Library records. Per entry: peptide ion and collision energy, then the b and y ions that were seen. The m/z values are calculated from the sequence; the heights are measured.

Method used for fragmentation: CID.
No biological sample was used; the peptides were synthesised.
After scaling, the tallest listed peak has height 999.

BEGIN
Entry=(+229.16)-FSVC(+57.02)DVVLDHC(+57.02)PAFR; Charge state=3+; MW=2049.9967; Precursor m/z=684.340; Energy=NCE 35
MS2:
838.397: 999 "b5"
490.277: 619 "y4"
650.308: 549 "y5"
787.367: 539 "y6"
902.394: 509 "y7"
937.465: 509 "b6"
607.311: 490 "y10++"
1015.478: 420 "y8"
781.371: 320 "b11++"
938.950: 310 "b14++"
394.187: 300 "y6++"
1036.533: 290 "b7"
563.339: 200 "b3"
1264.645: 200 "b9"
557.777: 170 "y9++"
508.243: 130 "y8++"
701.355: 120 "b10++"
865.416: 120 "b13++"
1114.546: 120 "y9"
451.701: 100 "y7++"
723.370: 90 "b4"
464.271: 80 "b2"
837.890: 80 "y14++"
1149.618: 80 "b8"
377.239: 50 "b1"
664.824: 40 "y11++"
1213.615: 30 "y10"
322.187: 20 "y2"
393.224: 20 "y3"
744.840: 20 "y12++"
794.374: 20 "y13++"
829.897: 20 "b12++"
325.658: 10 "y5++"
END

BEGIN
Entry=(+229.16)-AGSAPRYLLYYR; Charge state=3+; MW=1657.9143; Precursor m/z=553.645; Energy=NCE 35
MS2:
661.377: 999 "b10++"
742.909: 655 "b11++"
516.298: 310 "b4"
501.246: 253 "y3"
614.330: 241 "y4"
385.230: 230 "b6++"
579.845: 230 "b9++"
890.477: 172 "y6"
727.414: 149 "y5"
679.864: 126 "y11++"
445.261: 115 "b3"
523.793: 115 "y7++"
175.119: 80 "y1"
572.319: 80 "y8++"
607.838: 46 "y9++"
301.207: 34 "b1"
338.182: 34 "y2"
466.761: 34 "b7++"
613.351: 34 "b5"
651.354: 23 "y10++"
1321.747: 23 "b10"
END

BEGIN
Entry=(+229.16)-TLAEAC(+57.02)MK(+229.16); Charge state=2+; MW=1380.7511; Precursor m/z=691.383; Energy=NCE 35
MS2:
644.382: 999 "b4"
738.384: 999 "y4"
938.464: 999 "y6"
376.276: 666 "y1"
867.427: 666 "y5"
1051.548: 666 "y7"
444.302: 555 "b2"
515.339: 555 "b3"
667.347: 555 "y3"
331.218: 444 "b1"
507.316: 333 "y2"
715.419: 333 "b5"
875.449: 333 "b6"
1006.490: 333 "b7"
END